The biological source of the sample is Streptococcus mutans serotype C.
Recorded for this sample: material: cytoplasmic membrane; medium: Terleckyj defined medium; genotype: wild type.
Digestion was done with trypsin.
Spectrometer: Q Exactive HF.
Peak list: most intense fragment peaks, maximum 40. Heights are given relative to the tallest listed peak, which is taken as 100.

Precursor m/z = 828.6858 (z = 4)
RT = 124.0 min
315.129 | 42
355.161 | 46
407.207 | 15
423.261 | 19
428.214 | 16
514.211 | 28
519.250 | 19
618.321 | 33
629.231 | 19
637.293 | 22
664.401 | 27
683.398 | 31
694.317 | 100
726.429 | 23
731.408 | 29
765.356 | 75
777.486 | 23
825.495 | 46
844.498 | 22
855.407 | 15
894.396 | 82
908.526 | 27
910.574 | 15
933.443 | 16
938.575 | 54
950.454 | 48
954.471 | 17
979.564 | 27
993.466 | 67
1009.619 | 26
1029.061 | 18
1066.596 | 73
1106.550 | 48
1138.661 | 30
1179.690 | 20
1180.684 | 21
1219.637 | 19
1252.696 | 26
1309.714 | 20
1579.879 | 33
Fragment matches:
407.207 → y3 +MTR
637.293 → y5 +TE
694.317 → y6 +G
765.356 → y7 +A
894.396 → y8 +E
993.466 → y9 +V
1106.550 → y10 +L
1219.637 → y11 +I
726.429 → b6
825.495 → b7 +V
938.575 → b8 +I
1009.619 → b9 +A
1138.661 → b10 +E
1252.696 → b11 +N
683.398 → b12^2 +L
1579.879 → b14 +VD
1309.714 → b24^2
315.129 → int AEN
428.214 → int IAEN
514.211 → int PETGE
Putative peptide: TRLLNQVIAENLVDPETGEILVEAGTEMTR
Confidence: 99%
Also possible: nothing close
Molecular formula: C141H239N39O50S
Theoretical neutral mass: 3310.7079 Da
Taxon: Streptococcus mutans
Observed mass: 3310.714 Da
Likely co-fragmented peptide: VSANGKEYTPQEISAMILQYLK, 3+, precursor 828.43. Ions: y3 423.261, y5 664.401, y6 777.486, y7 908.526, b9 950.454, y8 979.564, y9 1066.596